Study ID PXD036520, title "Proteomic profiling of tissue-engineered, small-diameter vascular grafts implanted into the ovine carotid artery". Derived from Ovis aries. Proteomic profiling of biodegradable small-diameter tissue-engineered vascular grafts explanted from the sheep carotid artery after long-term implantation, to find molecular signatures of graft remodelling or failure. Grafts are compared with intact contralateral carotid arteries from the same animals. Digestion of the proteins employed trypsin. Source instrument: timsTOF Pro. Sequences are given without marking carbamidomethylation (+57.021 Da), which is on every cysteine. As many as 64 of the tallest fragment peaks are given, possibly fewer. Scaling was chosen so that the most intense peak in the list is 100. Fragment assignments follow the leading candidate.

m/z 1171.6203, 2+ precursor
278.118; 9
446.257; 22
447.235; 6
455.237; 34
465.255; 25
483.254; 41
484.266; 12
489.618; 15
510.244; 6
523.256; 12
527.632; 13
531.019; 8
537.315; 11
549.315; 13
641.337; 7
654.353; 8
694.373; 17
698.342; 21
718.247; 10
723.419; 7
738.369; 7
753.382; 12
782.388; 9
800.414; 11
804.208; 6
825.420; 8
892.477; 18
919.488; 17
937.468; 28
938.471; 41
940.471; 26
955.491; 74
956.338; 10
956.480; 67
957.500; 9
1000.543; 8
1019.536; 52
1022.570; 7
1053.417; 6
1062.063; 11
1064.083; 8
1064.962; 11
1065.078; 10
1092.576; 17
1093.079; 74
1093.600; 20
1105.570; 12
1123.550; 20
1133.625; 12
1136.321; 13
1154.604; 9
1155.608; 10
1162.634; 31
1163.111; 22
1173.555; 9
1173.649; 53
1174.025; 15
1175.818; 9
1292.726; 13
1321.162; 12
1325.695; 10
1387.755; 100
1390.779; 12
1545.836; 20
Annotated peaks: 446.257 (y4); 694.373 (y6 +FT); 1019.536 (y9 +PVE); 1387.755 (y13); 1064.083 (y21++); 1092.576 (y22++ +G); 483.254 (b6); 698.342 (b8 +NT); 955.491 (b11 +TGV); 937.468 (b11-H2O); 1105.570 (b13-H2O); 1163.111 (parent-NH3++)
Potential peptides:
  ASGPGLNTTGVPASLPVEFTIDAK, 0.90
Modifications: none; Chemical formula: C104H168N26O35; Mass error: +4.1 ppm; Explained intensity: 33%; Bonds covered: 8 of 23; Observed mass: 2341.226 Da